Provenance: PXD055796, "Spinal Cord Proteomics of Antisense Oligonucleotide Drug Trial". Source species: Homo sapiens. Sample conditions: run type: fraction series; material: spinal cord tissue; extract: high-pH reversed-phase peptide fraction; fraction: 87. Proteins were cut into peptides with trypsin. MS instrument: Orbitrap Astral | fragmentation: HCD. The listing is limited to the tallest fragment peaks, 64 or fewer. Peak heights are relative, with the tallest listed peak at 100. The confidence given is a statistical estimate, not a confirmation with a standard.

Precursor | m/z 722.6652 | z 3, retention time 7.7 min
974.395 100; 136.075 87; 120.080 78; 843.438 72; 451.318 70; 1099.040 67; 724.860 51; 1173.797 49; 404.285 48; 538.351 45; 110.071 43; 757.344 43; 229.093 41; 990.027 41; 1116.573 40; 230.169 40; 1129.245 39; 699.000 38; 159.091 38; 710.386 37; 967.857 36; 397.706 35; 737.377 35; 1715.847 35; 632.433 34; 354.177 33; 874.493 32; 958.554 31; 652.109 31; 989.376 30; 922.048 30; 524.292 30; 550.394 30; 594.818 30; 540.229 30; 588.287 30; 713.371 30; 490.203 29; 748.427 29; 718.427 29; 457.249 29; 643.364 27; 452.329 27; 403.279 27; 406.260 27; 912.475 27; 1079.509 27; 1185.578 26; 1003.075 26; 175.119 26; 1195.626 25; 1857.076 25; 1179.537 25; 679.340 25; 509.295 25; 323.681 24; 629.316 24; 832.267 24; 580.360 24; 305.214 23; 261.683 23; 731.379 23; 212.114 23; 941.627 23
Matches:
1) (+304.21)-VTC(+57.02)EGGNGLGC(+57.02)GFAFC(+57.02)R (confidence 90%)
Modifications: a TMTpro tag on the N-terminus, carbamidomethylation on C3, carbamidomethylation on C11 and carbamidomethylation on C16 | Elemental formula: C84[13C]7H141N25[15N]2O28S3 | Backbone bonds with an ion: 5 of 16 | From protein: E3 ubiquitin-protein ligase parkin (PRKN, O60260) | Observed mass: 2164.974 Da
Identified fragments:
974.395 100 y8; 136.075 87 n/a; 120.080 78 imm F; 843.438 72 n/a; 451.318 70 n/a; 1099.040 67 n/a; 724.860 51 n/a; 1173.797 49 n/a; 404.285 48 b1; 538.351 45 n/a; 110.071 43 n/a; 757.344 43 y6; 229.093 41 n/a; 990.027 41 n/a; 1116.573 40 n/a; 230.169 40 n/a; 1129.245 39 n/a; 699.000 38 n/a; 159.091 38 n/a; 710.386 37 n/a; 967.857 36 n/a; 397.706 35 n/a; 737.377 35 n/a; 1715.847 35 n/a; 632.433 34 n/a; 354.177 33 n/a; 874.493 32 n/a; 958.554 31 n/a; 652.109 31 n/a; 989.376 30 n/a; 922.048 30 n/a; 524.292 30 n/a; 550.394 30 n/a; 594.818 30 n/a; 540.229 30 n/a; 588.287 30 n/a; 713.371 30 n/a; 490.203 29 n/a; 748.427 29 n/a; 718.427 29 n/a; 457.249 29 n/a; 643.364 27 n/a; 452.329 27 n/a; 403.279 27 n/a; 406.260 27 n/a; 912.475 27 n/a; 1079.509 27 b8; 1185.578 26 n/a; 1003.075 26 n/a; 175.119 26 y1; 1195.626 25 n/a; 1857.076 25 n/a; 1179.537 25 n/a; 679.340 25 n/a; 509.295 25 n/a; 323.681 24 n/a; 629.316 24 n/a; 832.267 24 n/a; 580.360 24 n/a; 305.214 23 cleaved tag; 261.683 23 n/a; 731.379 23 n/a; 212.114 23 n/a; 941.627 23 n/a